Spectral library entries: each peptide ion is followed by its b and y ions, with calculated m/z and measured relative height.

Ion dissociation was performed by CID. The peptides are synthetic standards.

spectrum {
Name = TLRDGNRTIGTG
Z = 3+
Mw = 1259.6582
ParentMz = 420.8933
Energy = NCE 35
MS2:
'177.087','4' y2
'215.139','4' b2
'234.108','8' y3
'329.169','4' b6(2+)
'407.220','8' b7(2+)
'457.744','12' b8(2+)
'486.267','12' b4
'514.286','100' b9(2+)
'523.771','25' y10(2+)
'543.289','71' b5
'593.320','88' b11(2+)
}

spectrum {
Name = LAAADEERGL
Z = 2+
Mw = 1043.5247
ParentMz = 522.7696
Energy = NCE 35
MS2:
'185.128','26' b2
'189.123','3' y2
'256.166','23' b3
'327.203','15' b4
'345.224','9' y3
'359.672','1' y6(2+)
'395.190','1' y7(2+)
'428.712','9' b8(2+)
'430.709','40' y8(2+)
'442.230','13' b5
'457.222','9' b9(2+)
'466.228','9' y9(2+)
'474.267','17' y4
'571.272','5' b6
'603.310','26' y5
'700.315','5' b7
'718.337','70' y6
'789.374','51' y7
'856.416','7' b8
'860.411','100' y8
'913.437','3' b9
'931.448','11' y9
}

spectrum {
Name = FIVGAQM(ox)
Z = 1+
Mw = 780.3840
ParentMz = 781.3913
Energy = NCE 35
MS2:
'261.160','3' b2
'294.112','21' y2
'360.228','3' b3
'365.149','9' y3
'417.250','3' b4
'422.170','44' y4
'488.287','19' b5
'521.239','100' y5
'616.345','75' b6
'634.323','3' y6
}